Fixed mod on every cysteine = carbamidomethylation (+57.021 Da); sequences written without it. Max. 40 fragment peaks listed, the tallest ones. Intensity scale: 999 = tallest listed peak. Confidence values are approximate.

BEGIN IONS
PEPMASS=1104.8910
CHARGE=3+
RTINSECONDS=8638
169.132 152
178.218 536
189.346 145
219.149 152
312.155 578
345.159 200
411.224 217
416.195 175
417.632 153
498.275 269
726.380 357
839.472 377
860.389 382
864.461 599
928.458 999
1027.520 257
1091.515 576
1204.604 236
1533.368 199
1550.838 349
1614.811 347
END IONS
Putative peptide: AAMAAAQSGTPGPVFVELPVDVLYPYFM[+15.9949]VQK, 0.90
PTMs: oxidation on M28
Theoretical neutral mass: 3311.6610 Da
Share of listed intensity explained: 63%
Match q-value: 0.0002
From protein: 2-hydroxyacyl-CoA lyase 2 (ILVBL, A1L0T0)
Position in protein: 191-221
Measured neutral mass: 3311.651 Da
Identified fragments: 928.46 y7 | 1091.52 y8 | 1204.60 y9 | 1614.81 y13 | 864.46 y14(2+) | 345.16 b4 | 416.20 b5 | 860.39 b10 | 1027.52 y8-CH4SO | 312.16 int. PVD | 411.22 int. PVDV

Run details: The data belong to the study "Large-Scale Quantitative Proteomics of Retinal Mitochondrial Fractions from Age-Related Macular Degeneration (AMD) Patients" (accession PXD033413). The sample was taken from Homo sapiens. Sample conditions: material: retinal pigment epithelium, organelle-enriched fraction; clinical group: no AMD (Minnesota Grading System stage 1). Peptides were generated by digestion with trypsin. Note that the instrument was Orbitrap Fusion Lumos.